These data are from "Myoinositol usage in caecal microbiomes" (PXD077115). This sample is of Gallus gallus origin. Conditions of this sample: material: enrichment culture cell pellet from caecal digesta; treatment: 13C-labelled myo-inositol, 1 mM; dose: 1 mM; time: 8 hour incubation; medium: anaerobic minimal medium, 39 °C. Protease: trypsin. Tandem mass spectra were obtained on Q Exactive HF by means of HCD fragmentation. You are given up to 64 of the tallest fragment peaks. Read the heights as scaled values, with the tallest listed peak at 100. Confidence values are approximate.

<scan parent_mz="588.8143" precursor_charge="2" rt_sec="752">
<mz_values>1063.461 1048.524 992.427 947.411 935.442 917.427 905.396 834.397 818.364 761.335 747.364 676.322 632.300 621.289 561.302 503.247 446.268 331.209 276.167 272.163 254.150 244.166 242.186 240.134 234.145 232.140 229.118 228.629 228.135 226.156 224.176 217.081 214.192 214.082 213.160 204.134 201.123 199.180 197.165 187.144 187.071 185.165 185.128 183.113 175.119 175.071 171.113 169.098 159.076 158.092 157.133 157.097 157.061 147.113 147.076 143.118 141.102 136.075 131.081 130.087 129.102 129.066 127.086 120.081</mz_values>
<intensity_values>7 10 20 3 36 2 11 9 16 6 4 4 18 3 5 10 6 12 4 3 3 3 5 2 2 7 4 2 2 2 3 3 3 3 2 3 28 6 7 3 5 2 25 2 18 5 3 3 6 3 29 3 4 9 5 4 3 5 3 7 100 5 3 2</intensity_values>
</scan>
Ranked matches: {"KITSADDAVTR": "99%"}
Modified residues: none | Molecular formula: C48H85N15O19 | Error: -0.5 ppm | Share of listed intensity explained: 22% | Cleavages seen: 9 of 10 | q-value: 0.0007 | Protein's organism: Gallus gallus | Residues whose order the peaks leave open: A8-V9
Annotation: 175.119 (y1) | 276.167 (y2) | 446.268 (y4) | 561.302 (y5) | 676.322 (y6) | 747.364 (y7) | 834.397 (y8) | 935.442 (y9) | 1048.524 (y10) | 242.186 (b2) | 158.092 (y1-NH3) | 917.427 (y9-H2O) | 224.176 (b2-H2O) | 214.192 (a2) | 254.150 (int. AVT-H2O) | 272.163 (int. AVT)